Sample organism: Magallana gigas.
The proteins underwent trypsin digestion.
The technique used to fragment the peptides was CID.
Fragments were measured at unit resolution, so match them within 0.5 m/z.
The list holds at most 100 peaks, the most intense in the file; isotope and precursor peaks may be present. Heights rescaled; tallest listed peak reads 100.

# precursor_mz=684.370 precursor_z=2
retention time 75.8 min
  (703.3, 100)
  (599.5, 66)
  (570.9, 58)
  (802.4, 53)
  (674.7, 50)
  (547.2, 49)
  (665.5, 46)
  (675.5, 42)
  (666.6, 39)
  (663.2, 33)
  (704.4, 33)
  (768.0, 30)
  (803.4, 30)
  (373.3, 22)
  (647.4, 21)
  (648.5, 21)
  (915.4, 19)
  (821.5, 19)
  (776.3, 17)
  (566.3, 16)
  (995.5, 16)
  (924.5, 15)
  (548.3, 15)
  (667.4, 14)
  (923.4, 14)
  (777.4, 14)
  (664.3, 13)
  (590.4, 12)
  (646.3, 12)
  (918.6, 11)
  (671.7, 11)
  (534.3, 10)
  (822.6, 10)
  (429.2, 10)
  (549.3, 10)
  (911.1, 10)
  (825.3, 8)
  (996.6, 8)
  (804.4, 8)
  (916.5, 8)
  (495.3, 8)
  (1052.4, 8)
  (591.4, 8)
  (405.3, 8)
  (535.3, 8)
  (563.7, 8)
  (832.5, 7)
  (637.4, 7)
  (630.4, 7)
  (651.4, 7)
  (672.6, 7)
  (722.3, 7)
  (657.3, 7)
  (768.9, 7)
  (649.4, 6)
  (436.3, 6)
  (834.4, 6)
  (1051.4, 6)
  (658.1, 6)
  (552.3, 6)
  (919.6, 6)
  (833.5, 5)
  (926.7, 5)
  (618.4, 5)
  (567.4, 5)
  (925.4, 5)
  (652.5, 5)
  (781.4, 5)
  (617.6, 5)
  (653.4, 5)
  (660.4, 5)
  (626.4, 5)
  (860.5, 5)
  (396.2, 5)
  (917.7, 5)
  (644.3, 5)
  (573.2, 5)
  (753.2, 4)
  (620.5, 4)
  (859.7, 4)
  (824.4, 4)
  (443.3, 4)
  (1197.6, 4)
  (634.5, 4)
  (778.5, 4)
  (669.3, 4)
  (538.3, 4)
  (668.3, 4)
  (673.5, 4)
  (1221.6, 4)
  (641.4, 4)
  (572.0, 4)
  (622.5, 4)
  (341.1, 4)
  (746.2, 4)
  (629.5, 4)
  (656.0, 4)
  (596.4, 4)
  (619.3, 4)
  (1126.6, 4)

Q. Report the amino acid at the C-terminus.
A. Lysine [K].

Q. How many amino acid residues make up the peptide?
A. 13 residues long.

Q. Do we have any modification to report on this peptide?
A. Yep: propionamide on C10.

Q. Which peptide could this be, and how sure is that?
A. GLGPQLVGVC(+71.04)PEK (90%)

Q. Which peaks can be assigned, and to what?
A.
y6 703.3
y11 2+ 599.5
y10 2+ 570.9
y7 802.4
y4 547.2
b7 665.5
y6 iso1 704.4
y3 373.3
b7-H2O 647.4
y8 915.4
b9 821.5
b6 566.3
b10 995.5
y5 646.3
b9 iso1 822.6
b10 iso1 996.6
y8 iso1 916.5
a7 637.4
b6 iso1 567.4
y11 1197.6
a6 538.3
b12 1221.6

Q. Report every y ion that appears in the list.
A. y3, y4, y5, y6, y7, y8, y10 and y11.

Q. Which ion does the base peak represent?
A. The peak at m/z 703.3 comes from y6, that is, the last 6 residues (GVCPEK), charge 1+.

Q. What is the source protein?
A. Calcium-binding mitochondrial carrier protein Aralar1 (CGI_10018434, K1QSK4), residues 840 to 852 (shared; other genes: 2).

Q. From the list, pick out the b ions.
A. b6, b7, b9, b10 and b12.